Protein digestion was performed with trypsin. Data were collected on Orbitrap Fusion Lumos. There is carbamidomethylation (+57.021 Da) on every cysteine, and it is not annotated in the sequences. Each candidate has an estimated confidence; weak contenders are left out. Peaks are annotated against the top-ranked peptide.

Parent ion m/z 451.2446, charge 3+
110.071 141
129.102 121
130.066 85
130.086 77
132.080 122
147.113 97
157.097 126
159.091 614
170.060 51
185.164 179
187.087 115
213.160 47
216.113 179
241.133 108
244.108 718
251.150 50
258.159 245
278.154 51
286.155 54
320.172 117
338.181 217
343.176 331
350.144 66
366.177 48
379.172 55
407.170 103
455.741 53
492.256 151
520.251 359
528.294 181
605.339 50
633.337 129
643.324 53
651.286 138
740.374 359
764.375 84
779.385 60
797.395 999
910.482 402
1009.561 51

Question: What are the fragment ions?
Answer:
y7: 797.40
internal GW: 244.11
W immonium: 159.09
y8: 910.48
y6: 740.37
b3: 343.18
internal WV-CO: 258.16
y4: 528.29
internal VL-CO: 185.16
internal GW-CO: 216.11
H immonium: 110.07
b2: 157.10
a2: 129.10
internal GPDH: 407.17
y1: 147.11
y1-NH3: 130.09
internal PDH: 350.14
y7-H2O: 779.39
internal WV: 286.16
y5: 643.32
y8++: 455.74
y9: 1009.56
y2: 278.15
internal HI: 251.15
internal DHI: 366.18
internal VL: 213.16

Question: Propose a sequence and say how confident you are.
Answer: VGWVLGPDHIMK
Estimated probability: 99%
Other possibilities: none found

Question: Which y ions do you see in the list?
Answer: y1, y2, y4, y5, y6, y7, y8 and y9.

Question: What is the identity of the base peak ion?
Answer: The peak at m/z 797.395 is assigned to y7, which represents the last 7 residues (GPDHIMK), charge 1+.

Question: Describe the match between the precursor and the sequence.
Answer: The calculated m/z equals 451.2446; accordingly, the error equals +0.1 ppm.